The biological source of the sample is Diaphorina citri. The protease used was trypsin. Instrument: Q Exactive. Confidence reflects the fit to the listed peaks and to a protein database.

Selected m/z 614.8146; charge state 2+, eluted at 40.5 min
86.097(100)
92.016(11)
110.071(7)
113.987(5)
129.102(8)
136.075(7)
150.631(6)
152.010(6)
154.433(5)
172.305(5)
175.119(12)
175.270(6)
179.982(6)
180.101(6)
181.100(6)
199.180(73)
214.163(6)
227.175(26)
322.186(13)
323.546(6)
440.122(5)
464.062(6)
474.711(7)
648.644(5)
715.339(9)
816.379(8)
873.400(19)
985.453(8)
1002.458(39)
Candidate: LLEGTTYEFR (confidence 99%)
PTMs: none | Theoretical neutral mass: 1227.6136 Da | Precursor mass error: +0.9 ppm | Matched intensity: 72% | Backbone bonds with an ion: 6 of 9 | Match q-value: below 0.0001 | Protein match: Twitchin-like (LOC113468864, A0A3Q0J0B2) | Protein's organism: Diaphorina citri | Order taken from the database: T6-E8
Peak annotations: [(86.097, "L/I immonium"), (136.075, "Y immonium"), (175.119, "y1"), (199.180, "a2"), (227.175, "b2"), (322.186, "y2"), (715.339, "y5"), (816.379, "y6"), (873.400, "y7"), (1002.458, "y8")]